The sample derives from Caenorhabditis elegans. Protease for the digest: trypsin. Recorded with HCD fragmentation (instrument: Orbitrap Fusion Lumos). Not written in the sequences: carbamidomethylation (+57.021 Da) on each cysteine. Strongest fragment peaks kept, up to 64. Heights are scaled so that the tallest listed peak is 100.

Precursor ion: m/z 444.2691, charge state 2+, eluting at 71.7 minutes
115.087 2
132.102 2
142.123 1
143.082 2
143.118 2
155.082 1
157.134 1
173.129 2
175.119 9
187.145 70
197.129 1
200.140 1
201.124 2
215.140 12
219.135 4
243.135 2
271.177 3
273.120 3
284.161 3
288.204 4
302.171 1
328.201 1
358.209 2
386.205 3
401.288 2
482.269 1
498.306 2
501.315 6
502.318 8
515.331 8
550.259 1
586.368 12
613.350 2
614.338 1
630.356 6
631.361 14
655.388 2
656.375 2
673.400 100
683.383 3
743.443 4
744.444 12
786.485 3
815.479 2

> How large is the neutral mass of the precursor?
(m/z − 1.00728) × 2 = 886.524 Da.

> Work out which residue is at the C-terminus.
R, arginine.

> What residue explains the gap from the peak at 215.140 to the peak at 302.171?
Difference 87.031, in line with serine (S) (residue mass 87.032).

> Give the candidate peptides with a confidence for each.
TLSANILR (0.99)

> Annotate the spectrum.
173.129 (internal LS-CO); 175.119 (y1); 187.145 (a2); 197.129 (b2-H2O); 201.124 (internal LS); 215.140 (b2); 271.177 (y2-NH3); 273.120 (internal SAN); 284.161 (b3-H2O); 288.204 (y2); 302.171 (b3); 328.201 (y6-H2O^2+); 386.205 (internal LSAN); 401.288 (y3); 498.306 (y4-NH3); 515.331 (y4); 586.368 (y5); 655.388 (y6-H2O); 656.375 (y6-NH3); 673.400 (y6); 786.485 (y7)

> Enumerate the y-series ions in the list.
y1, y2, y3, y4, y5, y6 and y7.

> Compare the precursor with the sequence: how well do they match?
Theory gives m/z 444.2691; the error is then 0.0 ppm.

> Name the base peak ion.
The ion observed at m/z 673.400 is y6. It represents the last 6 residues (SANILR), charge 1+.